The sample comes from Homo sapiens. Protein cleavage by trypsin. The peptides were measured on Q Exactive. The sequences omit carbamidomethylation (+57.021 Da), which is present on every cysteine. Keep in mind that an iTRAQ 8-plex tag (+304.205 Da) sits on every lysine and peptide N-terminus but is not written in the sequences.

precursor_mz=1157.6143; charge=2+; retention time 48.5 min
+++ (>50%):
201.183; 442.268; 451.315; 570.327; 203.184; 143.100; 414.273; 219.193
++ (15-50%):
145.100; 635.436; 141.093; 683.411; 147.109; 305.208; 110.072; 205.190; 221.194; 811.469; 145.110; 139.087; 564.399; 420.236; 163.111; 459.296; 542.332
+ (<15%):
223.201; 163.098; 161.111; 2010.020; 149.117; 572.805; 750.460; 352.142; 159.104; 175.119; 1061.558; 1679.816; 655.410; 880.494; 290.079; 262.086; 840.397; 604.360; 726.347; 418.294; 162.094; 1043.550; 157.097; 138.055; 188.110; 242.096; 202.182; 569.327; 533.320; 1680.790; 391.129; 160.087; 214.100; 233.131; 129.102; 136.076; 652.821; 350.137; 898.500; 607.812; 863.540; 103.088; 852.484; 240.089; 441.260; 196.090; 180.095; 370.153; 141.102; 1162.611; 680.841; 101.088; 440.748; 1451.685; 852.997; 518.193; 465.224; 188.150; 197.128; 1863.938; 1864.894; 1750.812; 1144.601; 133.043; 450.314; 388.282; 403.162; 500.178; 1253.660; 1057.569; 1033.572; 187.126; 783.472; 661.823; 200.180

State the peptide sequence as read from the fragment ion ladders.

In neutral form, the 2+ precursor at m/z 1157.6143 has a mass of 2313.214 Da.

y ladder (C-terminus first), start = water + proton (19.018):
y1 451.315: +432.297 = K(+304.21)
y2 564.399: +113.084 = L/I
y3 635.436: +71.037 = A
y4 750.460: +115.024 = D
y5 863.540: +113.080 = L/I
y(n) 1253.660: +390.120 = a gap, left open
End of the y ladder to MH+: 1060.56 = a gap, left open

b series | from N-terminus | start H+ (1.007):
b1 442.268: +441.261 = H with the terminal +304.21
b2 570.327: +128.059 = Q
b3 683.411: +113.084 = L/I
b4 811.469: +128.058 = Q
b5 898.500: +87.031 = S
b6 1061.558: +163.058 = Y
b7 1162.611: +101.053 = T
b9 1451.685: +289.074 = possibly C(+57.02) + E (order not shown)

Result: HQLQSYT(289.074 Da)LDALK, incomplete where a mass is shown. Any L could be I.

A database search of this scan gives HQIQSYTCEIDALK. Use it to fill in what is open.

The gap of 289.074 is C[Carbamidomethyl]E, calculated 289.073.
Its calculated mass is 2313.225 Da, and the precursor gives 2313.214.

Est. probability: 0.99
Peak assignments:
110.072: imm H
133.043: imm C(cam)
136.076: imm Y
262.086: TC internal
290.079: CE internal
391.129: TCE internal
403.162: CEI internal
414.273: a1
442.268: b1
451.315: y1
542.332: a2
564.399: y2
570.327: b2
572.805: b7-H2O^2
635.436: y3
652.821: b8-H2O^2
655.410: a3
661.823: b8^2
683.411: b3
726.347: b9^2
750.460: y4
783.472: a4
811.469: b4
840.397: b11^2
863.540: y5
880.494: b5-H2O
898.500: b5
1033.572: a6
1043.550: b6-H2O
1061.558: b6
1144.601: b7-H2O
1162.611: b7
1253.660: y8
1451.685: b9
1679.816: b11
1750.812: b12
1863.938: b13